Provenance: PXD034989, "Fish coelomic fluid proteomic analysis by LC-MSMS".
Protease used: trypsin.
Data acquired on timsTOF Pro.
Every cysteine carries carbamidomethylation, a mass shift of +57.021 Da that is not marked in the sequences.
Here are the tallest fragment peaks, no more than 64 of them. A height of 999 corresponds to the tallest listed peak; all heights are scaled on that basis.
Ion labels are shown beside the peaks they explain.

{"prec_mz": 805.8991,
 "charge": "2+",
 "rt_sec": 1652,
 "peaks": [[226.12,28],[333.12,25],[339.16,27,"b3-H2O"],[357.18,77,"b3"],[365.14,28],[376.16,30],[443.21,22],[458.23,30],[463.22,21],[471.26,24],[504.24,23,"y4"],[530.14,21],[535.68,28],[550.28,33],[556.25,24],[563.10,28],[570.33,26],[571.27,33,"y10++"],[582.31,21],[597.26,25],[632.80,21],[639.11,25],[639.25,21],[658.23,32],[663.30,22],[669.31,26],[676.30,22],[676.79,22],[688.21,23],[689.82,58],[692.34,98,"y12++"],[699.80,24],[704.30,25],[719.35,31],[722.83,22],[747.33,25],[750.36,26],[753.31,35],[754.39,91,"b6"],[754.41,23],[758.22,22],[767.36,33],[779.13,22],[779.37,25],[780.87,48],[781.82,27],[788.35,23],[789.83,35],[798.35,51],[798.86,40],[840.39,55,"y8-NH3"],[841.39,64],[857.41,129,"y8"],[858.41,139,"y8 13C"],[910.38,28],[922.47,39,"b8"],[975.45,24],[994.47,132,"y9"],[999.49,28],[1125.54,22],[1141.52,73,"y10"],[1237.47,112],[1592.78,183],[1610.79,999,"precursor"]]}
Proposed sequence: LNEIFHPANAENNK (confidence 0.99)
Chemical formula: C70H107N21O23
Calculated mass: 1609.7849 Da
Explained intensity: 53%
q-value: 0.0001
Protein match: Apolipoprotein B-100 isoform X1 (apobb.2, A0A9R0AKD4)
Position in protein: 1876-1889
Observed mass: 1609.784 Da